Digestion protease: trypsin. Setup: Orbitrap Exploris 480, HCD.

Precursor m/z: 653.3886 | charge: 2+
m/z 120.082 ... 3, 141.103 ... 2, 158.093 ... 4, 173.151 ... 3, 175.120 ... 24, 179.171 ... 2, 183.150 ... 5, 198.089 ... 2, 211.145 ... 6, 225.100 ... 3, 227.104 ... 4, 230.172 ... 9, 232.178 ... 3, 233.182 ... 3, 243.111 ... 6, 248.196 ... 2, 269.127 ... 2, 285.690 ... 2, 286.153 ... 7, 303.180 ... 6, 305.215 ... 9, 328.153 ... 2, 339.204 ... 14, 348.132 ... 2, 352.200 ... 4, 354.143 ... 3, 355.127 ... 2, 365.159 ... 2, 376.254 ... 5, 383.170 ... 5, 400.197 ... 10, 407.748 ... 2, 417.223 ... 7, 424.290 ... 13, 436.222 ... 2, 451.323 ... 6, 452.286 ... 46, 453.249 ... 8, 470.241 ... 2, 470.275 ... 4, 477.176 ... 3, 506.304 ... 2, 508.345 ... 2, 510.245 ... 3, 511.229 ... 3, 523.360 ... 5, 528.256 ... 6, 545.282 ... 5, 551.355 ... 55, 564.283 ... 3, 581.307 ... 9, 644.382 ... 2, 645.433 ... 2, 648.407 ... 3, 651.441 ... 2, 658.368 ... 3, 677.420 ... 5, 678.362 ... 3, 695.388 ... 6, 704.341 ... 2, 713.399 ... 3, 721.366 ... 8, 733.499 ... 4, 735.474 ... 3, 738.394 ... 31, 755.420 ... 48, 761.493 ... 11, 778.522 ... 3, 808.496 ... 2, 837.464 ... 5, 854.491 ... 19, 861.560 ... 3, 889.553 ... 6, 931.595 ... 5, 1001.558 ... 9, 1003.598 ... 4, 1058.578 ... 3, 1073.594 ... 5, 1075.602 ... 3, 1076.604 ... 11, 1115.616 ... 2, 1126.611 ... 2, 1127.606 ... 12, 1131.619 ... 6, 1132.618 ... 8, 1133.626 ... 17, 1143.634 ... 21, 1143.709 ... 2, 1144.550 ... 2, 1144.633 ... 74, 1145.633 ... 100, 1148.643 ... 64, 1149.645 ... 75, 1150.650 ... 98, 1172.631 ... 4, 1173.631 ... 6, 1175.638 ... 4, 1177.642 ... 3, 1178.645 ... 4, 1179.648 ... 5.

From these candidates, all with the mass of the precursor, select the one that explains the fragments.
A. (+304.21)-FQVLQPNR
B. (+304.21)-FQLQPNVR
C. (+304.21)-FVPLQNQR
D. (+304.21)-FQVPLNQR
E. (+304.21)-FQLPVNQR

Option: C; peptide: (+304.21)-FVPLQNQR. Matching the b and y ions to the spectrum gives 3 for A, 3 for B, 13 for C, 7 for D and 7 for E.

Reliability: secure, 99%
Peaks accounted for:
551.355 → b(2)
755.420 → y(6)
452.286 → b(1)
738.394 → y(6)-NH3
175.120 → y(1)
854.491 → y(7)
339.204 → internal PLQ
424.290 → a(1)
761.493 → b(4)
400.197 → y(3)-NH3
581.307 → internal PLQNQ
305.215 → whole tag
453.249 → internal PLQN
286.153 → y(2)-NH3
417.223 → y(3)
303.180 → y(2)
528.256 → y(4)-NH3
889.553 → b(5)
523.360 → a(2)
545.282 → y(4)
837.464 → y(7)-NH3
158.093 → y(1)-NH3
733.499 → a(4)
1003.598 → b(6)
120.082 → imm. F
861.560 → a(5)
658.368 → y(5)
648.407 → b(3)
644.382 → parent-H2O^2+